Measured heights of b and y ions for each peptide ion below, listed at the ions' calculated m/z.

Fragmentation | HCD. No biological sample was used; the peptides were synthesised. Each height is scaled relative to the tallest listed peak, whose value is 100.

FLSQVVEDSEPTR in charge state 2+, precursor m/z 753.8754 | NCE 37
-----
(175.119,16) y1
(261.160,48) b2
(276.167,2) y2
(348.192,8) b3
(373.219,59) y3
(476.250,7) b4
(502.262,7) y4
(589.294,89) y5
(704.321,34) y6
(833.364,53) y7
(932.432,100) y8
(1031.500,47) y9
(1159.559,9) y10
(1246.591,44) y11
(1359.675,2) y12
-----

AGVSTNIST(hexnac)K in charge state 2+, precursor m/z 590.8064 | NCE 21
-----
(129.066,4) b2
(147.113,5) y1
(228.134,100) b3
(315.166,33) b4
(416.214,17) b5
(451.240,11) y2
(530.257,6) b6
(538.272,50) y3
(643.341,45) b7
(651.356,16) y4
(730.373,6) b8
(765.399,27) y5
(866.447,26) y6
(953.479,70) y7
-----

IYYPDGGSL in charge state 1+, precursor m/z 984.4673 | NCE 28
-----
(277.155,9) b2
(440.218,3) b3
(448.204,2) y5
(545.257,100) y6
(708.320,36) y7
(766.341,2) b7
(853.373,1) b8
(871.383,1) y8
-----

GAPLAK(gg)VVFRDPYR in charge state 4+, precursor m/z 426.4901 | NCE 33
-----
(129.066,17) b2
(175.119,17) y1
(226.119,3) b3
(338.182,1) y2
(339.203,2) b4
(353.685,2) y5^2
(427.219,45) y6^2
(435.235,100) y3
(455.586,4) y10^3
(455.926,2) b12^3
(476.754,59) y7^2
(493.281,2) y11^3
(510.281,2) b13^3
(525.632,21) y12^3
(526.288,40) y8^2
(550.262,4) y4
(647.357,11) y9^2
(682.875,60) y10^2
(683.385,45) b12^2
(739.417,41) y11^2
-----